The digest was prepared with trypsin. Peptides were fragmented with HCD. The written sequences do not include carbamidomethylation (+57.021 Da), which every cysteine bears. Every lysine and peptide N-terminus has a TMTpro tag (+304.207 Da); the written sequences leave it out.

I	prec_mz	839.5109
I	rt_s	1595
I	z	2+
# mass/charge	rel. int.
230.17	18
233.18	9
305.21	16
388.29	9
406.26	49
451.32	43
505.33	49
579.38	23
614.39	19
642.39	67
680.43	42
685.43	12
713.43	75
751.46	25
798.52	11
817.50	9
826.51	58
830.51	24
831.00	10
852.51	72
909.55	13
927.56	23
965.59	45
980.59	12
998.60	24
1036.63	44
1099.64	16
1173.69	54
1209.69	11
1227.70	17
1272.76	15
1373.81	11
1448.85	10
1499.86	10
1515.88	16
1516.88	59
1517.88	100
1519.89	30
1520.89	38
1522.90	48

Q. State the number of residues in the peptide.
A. Number of residues: 10.

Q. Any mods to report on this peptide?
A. Nope.

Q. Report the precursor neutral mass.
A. Mass (neutral) 1677.007 Da, computed as (m/z − 1.00728) × 2.

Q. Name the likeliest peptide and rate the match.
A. {"TVHAITATQK": "99%"}

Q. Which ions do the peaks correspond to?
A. 451.32 y1, 579.38 y2, 680.43 y3, 751.46 y4, 852.51 y5, 965.59 y6, 1036.63 y7, 1173.69 y8, 1272.76 y9, 406.26 b1, 505.33 b2, 642.39 b3, 713.43 b4, 826.51 b5, 927.56 b6, 998.60 b7, 1099.64 b8, 1227.70 b9, 909.55 b6-H2O, 980.59 b7-H2O, 1209.69 b9-H2O, 614.39 a3, 685.43 a4, 798.52 a5, 830.51 precursor-H2O++, 831.00 precursor-NH3++, 305.21 tag ion

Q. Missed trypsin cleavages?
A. No missed sites.